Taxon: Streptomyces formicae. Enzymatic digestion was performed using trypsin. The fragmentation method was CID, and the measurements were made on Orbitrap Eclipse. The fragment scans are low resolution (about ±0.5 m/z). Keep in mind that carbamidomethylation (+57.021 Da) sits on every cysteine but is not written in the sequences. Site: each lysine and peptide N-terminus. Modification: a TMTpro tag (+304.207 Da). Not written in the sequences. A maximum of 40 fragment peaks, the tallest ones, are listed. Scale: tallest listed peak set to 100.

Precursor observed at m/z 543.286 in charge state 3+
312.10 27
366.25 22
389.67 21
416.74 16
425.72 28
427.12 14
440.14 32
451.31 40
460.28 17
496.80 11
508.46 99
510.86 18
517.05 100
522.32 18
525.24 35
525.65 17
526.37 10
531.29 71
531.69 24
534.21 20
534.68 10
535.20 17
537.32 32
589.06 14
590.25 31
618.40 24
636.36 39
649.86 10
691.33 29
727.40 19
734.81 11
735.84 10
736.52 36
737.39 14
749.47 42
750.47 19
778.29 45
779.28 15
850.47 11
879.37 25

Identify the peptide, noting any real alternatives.
1. VMTLTSTYDHR (99%)

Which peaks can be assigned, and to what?
312.10 (y2), 427.12 (y3), 590.25 (y4), 691.33 (y5), 778.29 (y6), 389.67 (y6++), 879.37 (y7), 440.14 (y7++), 496.80 (y8++), 636.36 (b3), 749.47 (b4), 850.47 (b5), 425.72 (b5++), 727.40 (b10++), 618.40 (b3-H2O), 416.74 (b5-H2O++), 460.28 (b6-H2O++), 510.86 (b7-H2O++), 649.86 (b9-H2O++), 537.32 (precursor-H2O+++), 750.47 (b4 13C), 779.28 (y6 13C)

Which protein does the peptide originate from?
Multifunctional oxoglutarate decarboxylase/oxoglutarate dehydrogenase thiamine pyrophosphate-binding subunit/dihydrolipoyllysine-residue succinyltransferase subunit (J4032_06885, A0ABY3WLB5), residues 363 to 373 (other genes whose proteins hold it: 1).

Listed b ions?
b3, b4, b5 and b10.

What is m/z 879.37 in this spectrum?
Peak m/z 879.37 -> y7: the last 7 residues (TSTYDHR), charge 1+.

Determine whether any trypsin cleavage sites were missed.
Zero.